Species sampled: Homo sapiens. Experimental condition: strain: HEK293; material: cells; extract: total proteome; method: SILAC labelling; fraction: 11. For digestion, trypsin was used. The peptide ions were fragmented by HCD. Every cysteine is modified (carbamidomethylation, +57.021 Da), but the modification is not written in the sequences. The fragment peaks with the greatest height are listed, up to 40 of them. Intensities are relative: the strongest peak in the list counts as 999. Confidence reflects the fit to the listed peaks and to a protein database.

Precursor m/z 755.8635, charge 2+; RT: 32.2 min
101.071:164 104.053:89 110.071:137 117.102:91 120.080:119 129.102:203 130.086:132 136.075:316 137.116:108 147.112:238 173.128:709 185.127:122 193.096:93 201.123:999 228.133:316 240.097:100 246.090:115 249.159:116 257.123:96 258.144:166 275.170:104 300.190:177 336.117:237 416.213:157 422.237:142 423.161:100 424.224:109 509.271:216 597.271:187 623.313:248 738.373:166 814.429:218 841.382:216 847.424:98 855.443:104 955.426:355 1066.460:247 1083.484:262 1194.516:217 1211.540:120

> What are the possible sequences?
SLVQQNSMNSFQK
Posterior probability: 99%

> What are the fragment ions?
b2: 201.12
a2: 173.13
y8: 955.43
int. VQ: 228.13
y9: 1083.48
y5: 623.31
y9-NH3: 1066.46
y1: 147.11
y10-NH3: 1194.52
y7: 841.38
y4: 509.27
y1-H2O: 129.10
y10-H2O^2: 597.27
b3: 300.19
y2-NH3: 258.14
immonium Q: 101.07
y3: 422.24
y1-NH3: 130.09
y10: 1211.54
immonium F: 120.08
int. MN: 246.09
y2: 275.17
int. QQ: 257.12
immonium M: 104.05

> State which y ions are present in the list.
y1, y2, y3, y4, y5, y7, y8, y9 and y10.

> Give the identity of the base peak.
The m/z 201.123 peak is b2, meaning the first 2 residues (SL), charge 1+.

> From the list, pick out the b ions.
b2 and b3.

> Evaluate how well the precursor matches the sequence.
The theoretical value, m/z 755.8696, yields a relative error of -8.0 ppm.